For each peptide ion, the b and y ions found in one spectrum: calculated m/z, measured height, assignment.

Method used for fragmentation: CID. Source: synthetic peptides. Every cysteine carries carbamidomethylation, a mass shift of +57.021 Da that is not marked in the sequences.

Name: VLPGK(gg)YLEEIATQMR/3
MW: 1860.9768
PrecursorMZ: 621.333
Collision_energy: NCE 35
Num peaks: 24
213.160 10 b2
306.159 14 y2
360.197 1 y6 2+
434.218 9 y3
443.263 1 b7 2+
489.240 2 y8 2+
507.785 3 b8 2+
535.266 25 y4
572.306 6 b9 2+
606.303 27 y5
609.372 10 b5
628.848 4 b10 2+
664.366 26 b11 2+
714.890 11 b12 2+
719.387 4 y6
772.435 2 b6
776.893 1 y12 2+
778.920 28 b13 2+
825.419 100 y13 2+
844.440 10 b14 2+
848.429 2 y7
885.519 2 b7
1014.562 2 b8
1143.604 2 b9

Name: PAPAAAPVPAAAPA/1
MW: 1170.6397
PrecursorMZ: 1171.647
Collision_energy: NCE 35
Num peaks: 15
408.224 3 b5
479.261 4 b6
497.272 2 y6
576.314 6 b7
596.340 3 y7
675.382 16 b8
693.393 8 y8
764.430 3 y9
772.435 4 b9
835.467 6 y10
843.472 12 b10
914.509 24 b11
985.547 100 b12
1003.557 11 y12
1082.599 8 b13

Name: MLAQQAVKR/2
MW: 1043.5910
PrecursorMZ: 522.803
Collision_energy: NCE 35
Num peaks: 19
175.119 19 y1
245.132 24 b2
301.193 1 y5 2+
303.214 17 y2
316.169 15 b3
365.222 9 y6 2+
400.741 100 y7 2+
402.282 16 y3
444.228 5 b4
457.283 37 y8 2+
473.319 32 y4
572.286 5 b5
601.378 51 y5
643.323 4 b6
729.437 34 y6
742.392 8 b7
800.474 75 y7
870.487 6 b8
913.558 7 y8

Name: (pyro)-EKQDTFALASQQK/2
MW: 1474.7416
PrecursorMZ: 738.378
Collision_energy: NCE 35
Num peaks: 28
240.134 12 b2
275.171 5 y2
337.695 1 y6 2+
368.193 9 b3
403.230 5 y3
458.232 2 b8 2+
483.220 35 b4
490.262 64 y4
493.751 1 b9 2+
554.785 5 y10 2+
561.299 100 y5
584.267 9 b5
601.296 3 b11 2+
618.815 3 y11 2+
665.325 2 b12 2+
674.383 75 y6
731.336 2 b6
745.420 52 y7
802.373 15 b7
892.489 71 y8
915.457 30 b8
986.494 23 b9
993.536 49 y9
1073.526 5 b10
1108.563 30 y10
1201.585 6 b11
1236.622 12 y11
1329.643 7 b12

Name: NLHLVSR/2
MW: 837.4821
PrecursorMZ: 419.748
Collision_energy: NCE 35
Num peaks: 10
228.134 4 b2
262.151 5 y2
306.185 100 y5 2+
361.219 16 y3
362.727 9 y6 2+
365.193 12 b3
474.303 31 y4
478.277 6 b4
577.346 3 b5
611.362 37 y5

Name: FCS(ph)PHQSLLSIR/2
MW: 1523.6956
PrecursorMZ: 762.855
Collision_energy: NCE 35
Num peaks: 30
288.203 4 y2
308.106 7 b2
344.721 1 y6 2+
375.235 15 y3
462.657 1 b7 2+
475.105 7 b3
477.280 13 y8 2+
488.319 10 y4
519.199 2 b8 2+
525.806 100 y9 2+
572.157 2 b4
575.741 15 b9 2+
601.403 8 y5
609.306 13 y10 2+
619.257 2 b10 2+
675.799 5 b11 2+
688.435 25 y6
689.321 8 y11 2+
709.216 12 b5
816.494 35 y7
837.275 10 b6
924.307 2 b7
953.553 4 y8
1037.391 4 b8
1050.605 58 y9
1150.475 8 b9
1217.604 3 y10
1237.507 1 b10
1350.591 3 b11
1377.635 1 y11

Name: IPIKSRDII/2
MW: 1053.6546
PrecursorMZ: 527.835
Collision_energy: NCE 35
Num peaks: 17
211.144 5 b2
245.186 2 y2
324.228 4 b3
366.224 2 y6 2+
405.745 19 b7 2+
422.766 15 y7 2+
452.323 3 b4
462.287 34 b8 2+
471.293 100 y8 2+
516.314 3 y4
603.346 12 y5
695.456 1 b6
731.441 8 y6
810.483 4 b7
844.525 18 y7
923.567 1 b8
941.578 2 y8

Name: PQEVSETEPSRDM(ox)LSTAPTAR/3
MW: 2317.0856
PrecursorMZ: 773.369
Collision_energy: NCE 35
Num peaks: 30
226.119 6 b2
258.150 1 y5 2+
355.161 17 b3
444.257 3 y4
454.230 17 b4
515.294 3 y5
539.763 1 y10 2+
541.262 4 b5
616.341 5 y6
620.794 8 b11 2+
661.330 2 y12 2+
670.304 8 b6
678.307 29 b12 2+
703.373 8 y7
709.856 67 y13 2+
808.367 2 b14 2+
816.457 6 y8
824.902 38 y15 2+
889.423 21 y16 2+
900.395 28 b8
902.407 10 b16 2+
932.939 83 y17 2+
937.925 2 b17 2+
963.493 28 y9
982.473 55 y18 2+
997.447 2 b9
1046.994 100 y19 2+
1078.520 6 y10
1111.024 6 y20 2+
1240.580 2 b11